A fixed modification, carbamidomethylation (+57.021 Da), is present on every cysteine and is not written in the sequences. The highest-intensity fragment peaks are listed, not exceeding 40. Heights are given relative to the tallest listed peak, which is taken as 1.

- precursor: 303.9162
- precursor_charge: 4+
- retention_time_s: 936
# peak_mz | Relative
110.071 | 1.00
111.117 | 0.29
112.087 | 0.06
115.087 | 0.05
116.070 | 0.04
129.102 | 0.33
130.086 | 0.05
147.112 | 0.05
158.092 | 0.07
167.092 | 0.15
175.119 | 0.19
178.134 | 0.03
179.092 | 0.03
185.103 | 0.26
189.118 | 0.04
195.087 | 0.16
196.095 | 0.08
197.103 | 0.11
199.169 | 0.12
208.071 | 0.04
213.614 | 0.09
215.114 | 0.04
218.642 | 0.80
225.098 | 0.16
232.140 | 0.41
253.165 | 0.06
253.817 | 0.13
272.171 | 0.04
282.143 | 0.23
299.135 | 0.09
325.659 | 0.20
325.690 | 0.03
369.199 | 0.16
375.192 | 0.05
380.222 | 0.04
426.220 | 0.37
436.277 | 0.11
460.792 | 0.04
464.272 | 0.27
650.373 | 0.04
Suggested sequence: LRGHVSHGHGR - 0.99
Chemical formula: C50H81N23O13 | Monoisotopic mass: 1211.6384 Da | Mass error: -2.2 ppm | Matched intensity: 65% | Source protein: Large ribosomal subunit protein uL15 (RPL27A, P46776)
Fragment ions: imm. H at 110.07; imm. R-NH3 at 112.09; y1-NH3 at 158.09; internal GH-CO at 167.09; y1 at 175.12; y3++ at 185.10; internal GH at 195.09; internal SH-CO at 197.10; y4++ at 213.61; y2-NH3 at 215.11; internal SH at 225.10; y2 at 232.14; b2-NH3 at 253.17; y5++ at 282.14; y6++ at 325.66; b6++ at 325.69; y3 at 369.20; y7++ at 375.19; y4 at 426.22; a4 at 436.28; b4 at 464.27; b6 at 650.37

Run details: Source species: Homo sapiens. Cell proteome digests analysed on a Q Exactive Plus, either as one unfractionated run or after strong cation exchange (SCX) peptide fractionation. The protein sample was treated with trypsin for digestion. The experiment used HCD for fragmentation.